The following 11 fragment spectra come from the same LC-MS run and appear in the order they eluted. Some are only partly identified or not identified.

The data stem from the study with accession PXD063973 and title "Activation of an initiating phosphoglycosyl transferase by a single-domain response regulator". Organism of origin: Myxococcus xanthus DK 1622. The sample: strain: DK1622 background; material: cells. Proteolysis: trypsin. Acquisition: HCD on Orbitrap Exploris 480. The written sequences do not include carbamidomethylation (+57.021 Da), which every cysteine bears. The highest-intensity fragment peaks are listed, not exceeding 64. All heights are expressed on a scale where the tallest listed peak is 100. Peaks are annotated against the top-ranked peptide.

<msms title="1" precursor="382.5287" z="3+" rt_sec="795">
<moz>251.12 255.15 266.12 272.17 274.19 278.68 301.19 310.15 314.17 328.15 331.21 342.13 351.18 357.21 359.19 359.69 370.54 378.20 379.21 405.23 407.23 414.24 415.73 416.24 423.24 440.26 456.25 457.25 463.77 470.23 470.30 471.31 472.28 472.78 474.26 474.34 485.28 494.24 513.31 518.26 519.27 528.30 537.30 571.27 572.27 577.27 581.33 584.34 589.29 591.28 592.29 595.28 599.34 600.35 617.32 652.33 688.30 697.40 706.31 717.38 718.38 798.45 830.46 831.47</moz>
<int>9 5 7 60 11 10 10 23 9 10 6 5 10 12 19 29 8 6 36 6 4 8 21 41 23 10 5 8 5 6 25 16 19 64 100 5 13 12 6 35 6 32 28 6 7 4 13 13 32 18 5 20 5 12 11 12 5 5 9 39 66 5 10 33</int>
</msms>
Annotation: {"b3": 310.15, "y3": 379.21, "b4-18": 405.23, "b4": 423.24, "y4": 494.24, "y5-18": 577.27, "y5": 595.28, "b6": 652.33, "y6-17": 706.31}
Shortlist: {"HTAIQTDGFR": "80%"}

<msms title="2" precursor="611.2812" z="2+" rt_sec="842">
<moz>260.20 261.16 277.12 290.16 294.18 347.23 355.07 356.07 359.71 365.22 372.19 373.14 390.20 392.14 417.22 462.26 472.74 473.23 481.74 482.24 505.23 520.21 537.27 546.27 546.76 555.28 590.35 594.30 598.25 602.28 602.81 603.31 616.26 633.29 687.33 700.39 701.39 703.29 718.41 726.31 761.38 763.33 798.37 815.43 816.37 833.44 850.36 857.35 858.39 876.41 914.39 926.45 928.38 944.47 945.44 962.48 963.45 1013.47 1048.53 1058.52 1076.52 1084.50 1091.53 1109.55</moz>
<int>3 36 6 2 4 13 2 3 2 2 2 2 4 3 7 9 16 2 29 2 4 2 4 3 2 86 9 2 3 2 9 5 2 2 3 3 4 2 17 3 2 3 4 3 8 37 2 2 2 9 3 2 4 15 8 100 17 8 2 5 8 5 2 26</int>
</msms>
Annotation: {"b3-18": 290.16, "y2": 294.18, "y3": 365.22, "precursor-18^2+": 602.28, "b7": 726.31, "b8": 857.35, "y8": 914.39, "b9": 928.38, "y9": 1013.47, "y10": 1084.50}
Shortlist: {"HAVDSSEMAFK": "85%"}
Modifications: none | Theoretical neutral mass: 1220.5496 Da | Bond coverage: 6 of 10 | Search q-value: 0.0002 | Source protein: Elongation factor G 1 (fusA1, Q1D9P5)

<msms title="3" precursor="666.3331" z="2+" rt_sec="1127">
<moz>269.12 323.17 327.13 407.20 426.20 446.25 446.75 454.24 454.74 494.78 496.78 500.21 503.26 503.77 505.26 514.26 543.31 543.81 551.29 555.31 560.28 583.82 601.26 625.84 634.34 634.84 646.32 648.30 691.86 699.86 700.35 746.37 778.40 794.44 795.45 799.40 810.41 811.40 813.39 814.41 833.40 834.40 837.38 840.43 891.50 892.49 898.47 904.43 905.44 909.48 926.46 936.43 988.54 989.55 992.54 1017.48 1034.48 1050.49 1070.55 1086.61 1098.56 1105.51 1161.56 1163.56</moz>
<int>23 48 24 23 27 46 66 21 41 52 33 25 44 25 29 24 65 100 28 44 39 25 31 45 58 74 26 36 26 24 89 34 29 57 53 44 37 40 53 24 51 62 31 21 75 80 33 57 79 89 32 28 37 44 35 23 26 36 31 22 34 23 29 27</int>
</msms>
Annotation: {"y7": 837.38, "y8": 936.43, "y9": 1050.49, "b10": 1070.55, "y10": 1163.56}
Shortlist: {"APINVDKANFNE": "85%"}
Modifications: none | Theoretical neutral mass: 1330.6517 Da | Bond coverage: 5 of 11 | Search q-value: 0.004 | Source protein: Type VI secretion system-associated protein (MXAN_4807, Q1D305)

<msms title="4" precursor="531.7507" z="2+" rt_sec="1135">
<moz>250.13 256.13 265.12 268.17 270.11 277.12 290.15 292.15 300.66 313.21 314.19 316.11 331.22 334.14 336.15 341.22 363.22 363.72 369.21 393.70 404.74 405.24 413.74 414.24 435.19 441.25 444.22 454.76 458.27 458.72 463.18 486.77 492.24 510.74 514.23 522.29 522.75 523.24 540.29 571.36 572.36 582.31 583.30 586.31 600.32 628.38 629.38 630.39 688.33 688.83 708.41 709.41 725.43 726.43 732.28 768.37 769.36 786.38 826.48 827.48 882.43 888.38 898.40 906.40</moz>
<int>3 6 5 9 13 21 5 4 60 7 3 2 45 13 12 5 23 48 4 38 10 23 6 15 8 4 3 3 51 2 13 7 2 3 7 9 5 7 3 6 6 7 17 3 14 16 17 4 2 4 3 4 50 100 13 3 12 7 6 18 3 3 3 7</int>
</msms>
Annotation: {"internal PGD": 270.11, "b2": 277.12, "y5-17^2+": 292.15, "y5^2+": 300.66, "y2-18": 313.21, "y2-17": 314.19, "internal EGE": 316.11, "y2": 331.22, "b3": 334.14, "y7^2+": 393.70, "a4": 435.19, "b4": 463.18, "precursor-18^2+": 522.75, "precursor-17^2+": 523.24, "y5-18": 582.31, "y5-17": 583.30, "y5": 600.32, "b7": 732.28, "y7-18": 768.37, "y7-17": 769.36, "y7": 786.38, "b8": 888.38, "y8-17": 898.40}
Shortlist: {"FEGEPGDRR": "98%"}
Modifications: none | Theoretical neutral mass: 1061.4890 Da | Bond coverage: 5 of 8 | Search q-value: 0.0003 | Source protein: Acetyl-coenzyme A synthetase (acsA, Q1D984)

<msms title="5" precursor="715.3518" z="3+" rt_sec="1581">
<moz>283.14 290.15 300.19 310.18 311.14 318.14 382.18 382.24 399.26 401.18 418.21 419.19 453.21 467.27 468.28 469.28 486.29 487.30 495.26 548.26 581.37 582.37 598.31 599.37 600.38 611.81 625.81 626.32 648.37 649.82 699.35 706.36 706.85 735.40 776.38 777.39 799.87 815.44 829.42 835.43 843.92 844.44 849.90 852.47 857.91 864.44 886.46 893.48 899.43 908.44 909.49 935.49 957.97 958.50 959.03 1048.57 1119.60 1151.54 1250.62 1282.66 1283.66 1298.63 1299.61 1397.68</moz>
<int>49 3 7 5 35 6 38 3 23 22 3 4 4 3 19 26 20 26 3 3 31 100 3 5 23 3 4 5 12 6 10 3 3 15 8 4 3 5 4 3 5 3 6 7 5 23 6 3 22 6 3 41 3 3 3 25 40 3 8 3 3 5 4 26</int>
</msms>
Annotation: {"b13^2+": 625.81, "b13^2+ M+1": 626.32, "b14^2+": 699.35, "b16^2+": 776.38, "b17^2+": 857.91, "b18-18^2+": 899.43, "b18^2+": 908.44, "b19^2+": 957.97, "b12": 1151.54, "b13": 1250.62, "b14": 1397.68}
Shortlist: {"VPGGPNVRDDSGVFPGYTVPN": "55%"}

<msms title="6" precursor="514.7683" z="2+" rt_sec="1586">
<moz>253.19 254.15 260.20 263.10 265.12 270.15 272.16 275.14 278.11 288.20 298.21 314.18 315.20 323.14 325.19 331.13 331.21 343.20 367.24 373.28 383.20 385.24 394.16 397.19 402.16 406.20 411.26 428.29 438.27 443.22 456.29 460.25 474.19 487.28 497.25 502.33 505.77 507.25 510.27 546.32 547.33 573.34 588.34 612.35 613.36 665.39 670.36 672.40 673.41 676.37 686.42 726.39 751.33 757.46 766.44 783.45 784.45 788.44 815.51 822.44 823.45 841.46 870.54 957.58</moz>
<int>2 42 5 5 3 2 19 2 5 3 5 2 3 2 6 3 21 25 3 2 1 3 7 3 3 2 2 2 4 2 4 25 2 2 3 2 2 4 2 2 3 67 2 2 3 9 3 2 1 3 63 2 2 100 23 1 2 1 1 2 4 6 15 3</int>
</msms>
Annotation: {"y2": 260.20, "b2": 263.10, "y3": 373.28, "y4": 502.33, "precursor-18^2+": 505.77, "y5": 665.39, "b6-18": 751.33, "y6": 766.44}
Shortlist: {"DFTYEIIK": "80%"}

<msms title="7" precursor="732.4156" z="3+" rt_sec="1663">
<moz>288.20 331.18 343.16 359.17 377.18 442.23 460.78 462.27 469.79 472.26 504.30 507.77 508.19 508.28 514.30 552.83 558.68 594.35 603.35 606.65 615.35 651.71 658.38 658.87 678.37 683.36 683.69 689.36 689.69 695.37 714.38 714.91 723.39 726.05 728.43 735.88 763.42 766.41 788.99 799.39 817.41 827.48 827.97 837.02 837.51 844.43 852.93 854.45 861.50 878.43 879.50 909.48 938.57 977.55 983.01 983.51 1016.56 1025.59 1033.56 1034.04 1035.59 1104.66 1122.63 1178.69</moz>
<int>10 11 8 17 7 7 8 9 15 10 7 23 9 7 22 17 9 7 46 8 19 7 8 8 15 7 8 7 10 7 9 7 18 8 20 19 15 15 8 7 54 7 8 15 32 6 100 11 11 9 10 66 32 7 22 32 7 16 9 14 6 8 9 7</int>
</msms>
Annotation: {"b5": 442.23, "y19^3+": 651.71, "b13^2+": 658.38, "y7": 695.37, "b14^2+": 714.91, "y15^2+": 763.42, "y8": 766.41, "y16^2+": 827.48, "y9-18": 861.50, "y9": 879.50, "y10": 1016.56, "b12": 1178.69}
Shortlist: {"AAVAEVKPEGIIHLAGFSSVAK as its M+1 isotope": "90%"}
Modifications: none | Theoretical neutral mass: 2193.2158 Da | Bond coverage: 8 of 21 | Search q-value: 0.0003 | Source protein: GDP-4-dehydro-6-deoxy-D-mannose reductase (rmd, Q1D1J5)

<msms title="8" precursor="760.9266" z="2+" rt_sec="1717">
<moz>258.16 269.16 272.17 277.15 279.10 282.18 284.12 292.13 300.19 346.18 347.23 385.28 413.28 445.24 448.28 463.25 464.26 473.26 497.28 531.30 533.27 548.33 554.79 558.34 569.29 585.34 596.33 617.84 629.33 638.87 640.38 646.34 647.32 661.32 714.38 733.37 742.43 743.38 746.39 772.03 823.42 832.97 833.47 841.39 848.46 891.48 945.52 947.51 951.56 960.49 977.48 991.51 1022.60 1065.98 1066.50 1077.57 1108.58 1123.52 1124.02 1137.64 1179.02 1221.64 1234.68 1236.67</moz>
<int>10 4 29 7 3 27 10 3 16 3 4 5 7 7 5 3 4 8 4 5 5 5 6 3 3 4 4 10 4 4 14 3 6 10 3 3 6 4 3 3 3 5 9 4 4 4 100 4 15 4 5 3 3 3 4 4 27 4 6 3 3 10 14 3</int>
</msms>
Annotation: {"internal LY": 277.15, "b3-18": 282.18, "b3": 300.19, "a4": 385.28, "b4": 413.28, "internal LYPA": 445.24, "y8-18^2+": 464.26, "y8^2+": 473.26, "y9^2+": 554.79, "b5-18": 558.34, "y7": 848.46, "y8": 945.52, "y9": 1108.58, "y10": 1221.64}
Shortlist: {"LSVLYPATQPLYR": "70%"}

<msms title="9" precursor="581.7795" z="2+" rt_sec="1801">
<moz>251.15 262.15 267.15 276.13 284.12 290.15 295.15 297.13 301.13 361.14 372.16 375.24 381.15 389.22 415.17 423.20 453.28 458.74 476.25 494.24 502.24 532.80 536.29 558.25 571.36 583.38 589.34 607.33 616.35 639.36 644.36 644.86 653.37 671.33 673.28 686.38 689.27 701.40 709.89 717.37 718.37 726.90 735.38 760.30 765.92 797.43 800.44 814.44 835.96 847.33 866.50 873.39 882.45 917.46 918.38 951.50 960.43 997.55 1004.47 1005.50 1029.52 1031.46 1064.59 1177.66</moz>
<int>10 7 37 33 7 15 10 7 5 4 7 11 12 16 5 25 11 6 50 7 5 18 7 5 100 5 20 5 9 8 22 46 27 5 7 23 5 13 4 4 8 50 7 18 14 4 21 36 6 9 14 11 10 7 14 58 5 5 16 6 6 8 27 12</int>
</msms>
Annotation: {"b4": 361.14, "b7-18^2+": 415.17, "y4": 453.28, "y5": 616.35, "b7": 847.33, "y7": 917.46, "b8": 918.38, "y8": 1004.47, "b9": 1031.46}
Shortlist: {"ASSDWYHAIL": "90%"}
Modifications: none | Theoretical neutral mass: 1161.5455 Da | Bond coverage: 8 of 9 | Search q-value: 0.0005 | Source protein: STAS/SEC14 domain-containing protein (MXAN_7296, Q1CW14)

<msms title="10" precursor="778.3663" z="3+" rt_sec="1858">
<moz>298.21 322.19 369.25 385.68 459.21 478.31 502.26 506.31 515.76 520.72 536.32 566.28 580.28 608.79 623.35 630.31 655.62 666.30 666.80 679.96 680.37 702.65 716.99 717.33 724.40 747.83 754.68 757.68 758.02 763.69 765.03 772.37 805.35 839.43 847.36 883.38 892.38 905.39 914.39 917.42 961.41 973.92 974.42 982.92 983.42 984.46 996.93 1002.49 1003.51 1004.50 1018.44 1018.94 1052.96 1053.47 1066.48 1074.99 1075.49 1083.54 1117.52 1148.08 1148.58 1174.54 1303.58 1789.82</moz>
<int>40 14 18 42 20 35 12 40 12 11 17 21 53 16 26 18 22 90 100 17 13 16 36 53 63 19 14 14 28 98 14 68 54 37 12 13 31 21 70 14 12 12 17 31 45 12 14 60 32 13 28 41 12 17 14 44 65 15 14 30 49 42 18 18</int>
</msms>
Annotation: {"b3": 298.21, "internal LAH": 322.19, "b4": 369.25, "b7^2+": 385.68, "b8^2+": 459.21, "a5": 478.31, "b5": 506.31, "b9^2+": 515.76, "y4": 536.32, "b10^2+": 580.28, "b11^2+": 608.79, "y5": 623.35, "b12^2+": 666.30, "b12^2+ M+1": 666.80, "y18^3+": 716.99, "y18^3+ M+1": 717.33, "y6": 724.40, "b13^2+": 747.83, "y19^3+": 754.68, "precursor-18^3+": 772.37, "b14^2+": 805.35, "y7": 839.43, "y15-18^2+": 905.39, "y15^2+": 914.39, "b8": 917.42, "y16-18^2+": 973.92, "y16-17^2+": 974.42, "y16^2+": 982.92, "y16^2+ M+1": 983.42, "y8": 1002.49, "y17^2+": 1018.44, "y17^2+ M+1": 1018.94, "y18-17^2+": 1066.48, "y18^2+": 1074.99, "y18^2+ M+1": 1075.49, "y9": 1117.52, "y10": 1174.54, "y11": 1303.58}
Shortlist: {"AILAHPEFIEGDYDTSFLTR + a potassium ion in place of a proton (+37.956 Da) (site open)": "90%"}
Source protein: Propionyl-CoA carboxylase, alpha subunit (pccA, Q1DDA2)

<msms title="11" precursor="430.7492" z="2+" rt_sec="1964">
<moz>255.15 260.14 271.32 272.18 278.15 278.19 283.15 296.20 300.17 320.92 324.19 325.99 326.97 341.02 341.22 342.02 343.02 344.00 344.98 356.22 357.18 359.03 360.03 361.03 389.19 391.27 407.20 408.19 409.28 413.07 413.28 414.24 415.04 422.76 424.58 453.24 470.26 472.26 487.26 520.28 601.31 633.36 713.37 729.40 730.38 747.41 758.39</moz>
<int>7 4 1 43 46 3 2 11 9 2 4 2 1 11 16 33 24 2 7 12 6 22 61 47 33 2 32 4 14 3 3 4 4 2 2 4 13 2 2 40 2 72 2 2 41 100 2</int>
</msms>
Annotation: {"y2-18": 260.14, "y2": 278.15, "b3-17": 324.19, "b3": 341.22, "internal LIE": 356.22, "y3-18": 389.19, "y3": 407.20, "internal NLIE": 470.26, "internal LIEM": 487.26, "y4": 520.28, "y5": 633.36, "y6-18": 729.40, "y6-17": 730.38, "y6": 747.41}
Shortlist: {"INLIEMK": "99%"}
Modifications: none | Theoretical neutral mass: 859.4837 Da | Bond coverage: 5 of 6 | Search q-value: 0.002 | Source protein: Elongation factor G 1 (fusA1, Q1D9P5)